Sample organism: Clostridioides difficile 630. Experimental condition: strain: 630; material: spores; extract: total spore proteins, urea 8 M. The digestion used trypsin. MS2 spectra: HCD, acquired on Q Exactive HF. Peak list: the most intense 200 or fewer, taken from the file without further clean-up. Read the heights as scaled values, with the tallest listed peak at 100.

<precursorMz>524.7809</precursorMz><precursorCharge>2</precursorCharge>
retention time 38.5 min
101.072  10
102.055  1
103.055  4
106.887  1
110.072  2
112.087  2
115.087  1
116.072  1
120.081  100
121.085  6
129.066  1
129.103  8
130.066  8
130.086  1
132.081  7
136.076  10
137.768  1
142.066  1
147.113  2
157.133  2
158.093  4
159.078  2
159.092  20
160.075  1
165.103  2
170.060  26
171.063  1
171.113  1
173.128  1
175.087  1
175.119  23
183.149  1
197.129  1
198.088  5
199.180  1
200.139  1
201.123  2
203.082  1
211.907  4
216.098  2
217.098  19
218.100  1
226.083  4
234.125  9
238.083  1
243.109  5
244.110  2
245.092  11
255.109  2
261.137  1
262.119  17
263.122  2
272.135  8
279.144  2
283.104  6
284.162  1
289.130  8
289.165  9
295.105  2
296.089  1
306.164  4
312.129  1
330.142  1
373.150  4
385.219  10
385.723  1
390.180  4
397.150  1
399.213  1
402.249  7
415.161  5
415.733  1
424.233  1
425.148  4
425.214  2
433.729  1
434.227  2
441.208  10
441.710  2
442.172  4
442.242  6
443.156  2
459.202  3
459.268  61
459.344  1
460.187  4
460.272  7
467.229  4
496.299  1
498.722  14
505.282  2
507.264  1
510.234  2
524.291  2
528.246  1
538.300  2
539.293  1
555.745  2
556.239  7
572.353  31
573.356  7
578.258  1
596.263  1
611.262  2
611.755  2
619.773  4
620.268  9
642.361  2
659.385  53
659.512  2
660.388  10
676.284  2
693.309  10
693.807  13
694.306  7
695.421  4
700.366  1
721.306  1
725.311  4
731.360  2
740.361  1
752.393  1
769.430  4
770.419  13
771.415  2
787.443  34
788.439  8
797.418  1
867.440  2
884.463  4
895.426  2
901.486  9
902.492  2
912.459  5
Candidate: FNQSIGLNR
Chance of being right: 99%
Error: +1.1 ppm | Explained intensity: 60% | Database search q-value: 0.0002 | Taxon: Clostridioides difficile | Order not fixed by the main ion series: none
Ions assigned: 175.119 [y(1)], 289.165 [y(2)], 402.249 [y(3)], 459.268 [y(4)], 572.353 [y(5)], 659.385 [y(6)], 787.443 [y(7)], 901.486 [y(8)], 262.119 [b(2)], 390.180 [b(3)], 158.093 [y(1)-NH3], 272.135 [y(2)-NH3], 385.219 [y(3)-NH3], 442.242 [y(4)-NH3], 642.361 [y(6)-NH3], 769.430 [y(7)-H2O], 770.419 [y(7)-NH3], 884.463 [y(8)-NH3], 245.092 [b(2)-NH3], 373.150 [b(3)-NH3], 459.202 [b(4)-H2O], 460.187 [b(4)-NH3], 234.125 [a(2)], 171.113 [IG internal], 173.128 [SI-CO internal], 198.088 [QS-H2O internal], 201.123 [SI internal], 216.098 [QS internal], 243.109 [NQ internal], 312.129 [NQS-H2O internal], 330.142 [NQS internal], 101.072 [Imm-Q], 112.087 [Imm-R-NH3], 120.081 [Imm-F], 121.085 [Imm-F isotope], 244.110 [NQ internal isotope], 263.122 [b(2) isotope], 460.272 [y(4) isotope], 573.356 [y(5) isotope], 660.388 [y(6) isotope], 788.439 [y(7) isotope], 902.492 [y(8) isotope]